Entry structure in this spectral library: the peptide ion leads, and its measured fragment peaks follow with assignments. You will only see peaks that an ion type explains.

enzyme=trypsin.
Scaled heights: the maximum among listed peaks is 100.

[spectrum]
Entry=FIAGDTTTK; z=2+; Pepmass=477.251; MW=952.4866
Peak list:
  120.08:100 imm(F)
  129.10:9 y1-H2O
  130.09:2 y1-NH3
  147.11:5 y1
  157.13:4 int(IA-CO)
  185.13:2 int(IA)
  217.08:2 int(DT)
  230.15:4 y2-H2O
  233.16:83 a2
  244.09:3 int(AGD)
  248.16:14 y2
  261.16:10 b2
  274.10:3 int(GDT)
  283.14:2 y5^2
  345.14:4 int(AGDT)
  349.21:10 y3
  450.25:13 y4
  622.30:13 y6
  675.33:5 y7-H2O
  693.34:59 y7
  806.42:4 y8
Chance of being right: 99%